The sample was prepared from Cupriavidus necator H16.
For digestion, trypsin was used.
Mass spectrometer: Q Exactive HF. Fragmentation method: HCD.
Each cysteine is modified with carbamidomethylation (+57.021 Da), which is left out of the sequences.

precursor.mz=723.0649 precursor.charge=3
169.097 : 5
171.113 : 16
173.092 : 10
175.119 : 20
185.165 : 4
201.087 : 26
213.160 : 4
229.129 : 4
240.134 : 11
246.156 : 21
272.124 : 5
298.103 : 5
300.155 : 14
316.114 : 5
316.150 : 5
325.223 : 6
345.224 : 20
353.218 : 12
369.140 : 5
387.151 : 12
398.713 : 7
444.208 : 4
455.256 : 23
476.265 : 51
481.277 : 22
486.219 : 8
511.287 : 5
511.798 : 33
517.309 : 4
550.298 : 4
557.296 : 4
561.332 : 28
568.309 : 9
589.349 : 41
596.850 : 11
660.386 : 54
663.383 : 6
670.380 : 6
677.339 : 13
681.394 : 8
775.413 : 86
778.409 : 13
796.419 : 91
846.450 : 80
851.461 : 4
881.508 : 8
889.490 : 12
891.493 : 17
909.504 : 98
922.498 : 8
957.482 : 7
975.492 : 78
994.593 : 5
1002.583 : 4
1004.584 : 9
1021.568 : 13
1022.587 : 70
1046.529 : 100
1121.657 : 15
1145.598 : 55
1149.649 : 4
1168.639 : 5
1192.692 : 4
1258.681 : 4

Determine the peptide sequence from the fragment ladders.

The neutral mass of the precursor (m/z 723.0649, 3+) is 2166.173 Da.

Here is the y series, read from the C-terminus and starting from water plus a proton (19.018):
y1 175.119: +156.101 = R
y2 246.156: +71.037 = A
y3 345.224: +99.068 = V
y4 476.265: +131.041 = M
y5 589.349: +113.084 = L/I
y6 660.386: +71.037 = A
y7 775.413: +115.027 = D
y8 846.450: +71.037 = A
y9 975.492: +129.042 = E
y10 1046.529: +71.037 = A
y11 1145.598: +99.069 = V
y12 1258.681: +113.083 = L/I
From the final y ion to the whole peptide (MH+): 908.50 = a gap, not read here

b series (read from the N-terminus; start 1.007, a proton):
b2 169.097: +168.090 = a mass that would fit A + P
b3 240.134: +71.037 = A
b4 353.218: +113.084 = L/I
b5 481.277: +128.059 = Q
b6 568.309: +87.032 = S
b7 681.394: +113.085 = L/I
b8 796.419: +115.025 = D
b9 909.504: +113.085 = L/I
b10 1022.587: +113.083 = L/I
b11 1121.657: +99.070 = V
b12 1192.692: +71.035 = A

These steps get as far as [168.090]ALQSLDLLVAEADALMVAR, leaving the gaps open. Read L as L or I.

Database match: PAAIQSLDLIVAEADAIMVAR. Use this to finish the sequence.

Gap 168.090 -> PA (168.090)
The peptide's calculated mass is 2166.172 Da.

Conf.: 0.99
Peak annotations: b2 at 169.097, int VA at 171.113, int AE-CO at 173.092, y1 at 175.119, int IV-CO at 185.165, int AE at 201.087, int IV at 213.160, y2-NH3 at 229.129, b3 at 240.134, y2 at 246.156, int AEA at 272.124, int EAD-H2O at 298.103, int VAE at 300.155, int EAD at 316.114, int SLD at 316.150, a4 at 325.223, y3 at 345.224, b4 at 353.218, int AEAD at 387.151, int QSLD at 444.208, y4 at 476.265, b5 at 481.277, b6-H2O at 550.298, b6 at 568.309, y5 at 589.349, y6 at 660.386, b7-H2O at 663.383, b7 at 681.394, y7 at 775.413, b8-H2O at 778.409, b8 at 796.419, y8 at 846.450, a9 at 881.508, b9-H2O at 891.493, b9 at 909.504, y9-H2O at 957.482, y9 at 975.492, a10 at 994.593, b10-H2O at 1004.584, b10 at 1022.587, y10 at 1046.529, b11 at 1121.657, y11 at 1145.598, b12 at 1192.692, y12 at 1258.681